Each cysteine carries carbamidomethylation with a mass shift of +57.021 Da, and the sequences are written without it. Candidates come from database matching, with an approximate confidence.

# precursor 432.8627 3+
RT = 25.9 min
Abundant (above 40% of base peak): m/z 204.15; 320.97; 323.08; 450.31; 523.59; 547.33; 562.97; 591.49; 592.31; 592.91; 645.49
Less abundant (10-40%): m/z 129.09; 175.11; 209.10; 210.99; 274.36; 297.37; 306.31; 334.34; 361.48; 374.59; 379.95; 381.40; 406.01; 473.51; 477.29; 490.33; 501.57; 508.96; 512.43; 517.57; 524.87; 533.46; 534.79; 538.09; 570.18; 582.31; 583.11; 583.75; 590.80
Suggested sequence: LCKDCGIMDGK
Est. probability: 99%
PTMs: only the fixed ones
Chemical formula: C51H89N15O18S3
Calculated monoisotopic mass: 1295.5672 Da
Order not shown by the fragments: K3-I7, M8-D9, G10-K11
Ions assigned: y2 = 204.15, y4 = 450.31, y9^2+ = 512.43, y10^2+ = 592.31, b2 = 274.36, b9^2+ = 547.33, y1-H2O = 129.09

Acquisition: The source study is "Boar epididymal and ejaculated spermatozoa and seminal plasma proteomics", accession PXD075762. The sample originates from Sus scrofa domesticus. Experimental condition: strain: Pietrain; material: epididymal spermatozoa; health: mature fertile; fraction: gel band 16; extract: SDS extraction, SDS-PAGE in-gel tryptic digest. Digest: trypsin. Tandem mass spectra were obtained on LTQ Orbitrap Velos by means of CID fragmentation. Fragments were measured at unit resolution, so match them within 0.5 m/z.